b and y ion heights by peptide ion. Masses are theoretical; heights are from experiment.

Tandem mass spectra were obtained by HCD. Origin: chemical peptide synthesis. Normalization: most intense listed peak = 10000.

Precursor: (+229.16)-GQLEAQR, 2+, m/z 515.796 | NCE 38
(175.119,8398) [y1+]
(287.192,1500) [b1+]
(303.178,500) [y2+]
(374.215,5000) [y3+]
(415.250,3899) [b2+]
(503.257,800) [y4+]
(528.334,4099) [b3+]
(616.341,800) [y5+]
(657.377,10000) [b4+]
(728.414,4199) [b5+]
(856.473,2000) [b6+]

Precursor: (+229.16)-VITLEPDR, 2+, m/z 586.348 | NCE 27
(175.119,10000) [y1+]
(329.239,3899) [b1+]
(387.199,9702) [y3+]
(442.323,2000) [b2+]
(516.241,300) [y4+]
(543.370,1000) [b3+]
(629.325,300) [y5+]
(656.454,1200) [b4+]
(730.373,1300) [y6+]
(785.497,8301) [b5+]
(843.457,2500) [y7+]
(997.577,3701) [b7+]

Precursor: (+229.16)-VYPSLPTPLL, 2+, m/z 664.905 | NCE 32
(245.186,1400) [y2+]
(329.239,1400) [b1+]
(342.239,10000) [y3+]
(443.286,300) [y4+]
(492.302,3701) [b2+]
(540.339,1200) [y5+]
(589.355,200) [b3+]
(676.387,3000) [b4+]
(789.471,9302) [b5+]
(886.524,300) [b6+]
(987.571,5298) [b7+]

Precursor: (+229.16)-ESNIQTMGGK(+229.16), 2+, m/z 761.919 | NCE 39
(359.213,4299) [b1+]
(376.276,10000) [y1+]
(433.297,2100) [y2+]
(446.245,1899) [b2+]
(490.319,3401) [y3+]
(560.288,6099) [b3+]
(621.359,3301) [y4+]
(673.372,2800) [b4+]
(722.407,5298) [y5+]
(801.430,3799) [b5+]
(850.465,3799) [y6+]
(902.478,2700) [b6+]
(1033.519,2300) [b7+]
(1164.624,2300) [y9+]

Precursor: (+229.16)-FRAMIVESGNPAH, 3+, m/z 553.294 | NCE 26
(156.077,7300) [y1+]
(227.114,200) [y2+]
(324.167,900) [y3+]
(424.754,100) [b5++]
(474.289,200) [b6++]
(538.810,800) [b7++]
(582.326,200) [b8++]
(610.837,1100) [b9++]
(667.858,10000) [b10++]
(716.384,1500) [b11++]
(751.903,7598) [b12++]
(1220.666,100) [b9+]
(1334.709,300) [b10+]

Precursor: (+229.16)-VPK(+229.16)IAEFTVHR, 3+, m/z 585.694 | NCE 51
(175.119,10000) [y1+]
(312.178,1500) [y2+]
(329.239,5698) [b1+]
(330.185,100) [y5++]
(392.278,1500) [b3++]
(411.246,600) [y3+]
(426.291,200) [b2+]
(448.820,800) [b4++]
(484.339,1100) [b5++]
(512.294,600) [y4+]
(548.860,2500) [b6++]
(622.394,300) [b7++]
(659.362,1300) [y5+]
(713.922,200) [y10++]
(783.549,200) [b3+]
(788.405,400) [y6+]
(859.442,1000) [y7+]
(972.526,1000) [y8+]
(1329.784,100) [y9+]
(1426.837,200) [y10+]